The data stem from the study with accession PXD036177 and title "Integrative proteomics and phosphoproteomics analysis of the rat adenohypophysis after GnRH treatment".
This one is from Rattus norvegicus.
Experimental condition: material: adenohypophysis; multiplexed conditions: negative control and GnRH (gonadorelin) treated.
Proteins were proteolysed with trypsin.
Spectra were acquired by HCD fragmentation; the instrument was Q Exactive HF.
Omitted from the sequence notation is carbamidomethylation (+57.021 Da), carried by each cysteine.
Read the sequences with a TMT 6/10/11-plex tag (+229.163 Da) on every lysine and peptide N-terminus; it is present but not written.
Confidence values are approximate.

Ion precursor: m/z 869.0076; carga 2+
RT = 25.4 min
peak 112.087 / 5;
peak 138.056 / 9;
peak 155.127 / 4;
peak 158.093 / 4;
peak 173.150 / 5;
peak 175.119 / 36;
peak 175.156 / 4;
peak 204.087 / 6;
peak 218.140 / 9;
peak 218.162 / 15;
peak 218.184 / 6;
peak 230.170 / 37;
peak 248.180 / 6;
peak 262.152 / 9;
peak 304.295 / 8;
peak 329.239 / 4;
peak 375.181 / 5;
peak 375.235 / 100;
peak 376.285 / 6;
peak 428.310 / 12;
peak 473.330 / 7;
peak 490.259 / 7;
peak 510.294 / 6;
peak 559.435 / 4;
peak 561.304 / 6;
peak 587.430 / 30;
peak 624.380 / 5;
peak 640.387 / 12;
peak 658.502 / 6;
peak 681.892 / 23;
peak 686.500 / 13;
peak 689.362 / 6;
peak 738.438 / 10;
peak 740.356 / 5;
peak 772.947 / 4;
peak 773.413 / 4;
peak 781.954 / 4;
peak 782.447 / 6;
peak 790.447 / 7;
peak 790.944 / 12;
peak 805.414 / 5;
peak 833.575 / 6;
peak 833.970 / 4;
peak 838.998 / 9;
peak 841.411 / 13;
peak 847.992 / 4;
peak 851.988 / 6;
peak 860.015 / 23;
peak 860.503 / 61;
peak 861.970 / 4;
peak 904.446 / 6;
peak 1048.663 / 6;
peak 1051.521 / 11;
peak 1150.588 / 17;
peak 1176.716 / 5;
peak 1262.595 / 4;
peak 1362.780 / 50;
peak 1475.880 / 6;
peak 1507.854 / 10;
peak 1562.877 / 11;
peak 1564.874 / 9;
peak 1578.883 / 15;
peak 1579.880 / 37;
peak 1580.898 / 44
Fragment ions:
  175.119 y1 +R
  262.152 y2 +S
  375.235 y3 +L
  490.259 y4 +D
  561.304 y5 +A
  689.362 y6 +Q
  904.446 y8 +SQ
  1051.521 y9 +F
  1150.588 y10 +V
  587.430 b1 +K
  686.500 b2 +V
  833.575 b3 +F
  1048.663 b5 +SQ
  1176.716 b6 +Q
  624.380 b7++ +A
  1362.780 b8 +D
  681.892 b8++
  1475.880 b9 +L
  738.438 b9++
  1562.877 b10 +S
  781.954 b10++
  158.093 y1-NH3
  772.947 b10-H2O++
  559.435 a1
  658.502 a2
  860.015 prec-H2O++
  860.503 prec-NH3++
  112.087 R-NH3 immonium
  230.170 cleaved tag
Interpretation: KVFSQQADLSR
Confidence in the match: confident, 99%
PTMs: only the fixed ones
Calculated monoisotopic mass: 1735.9987 Da
Intensity explained: 61%
Neutral mass: 1736.001 Da
Residues the ladder does not order: S4-Q5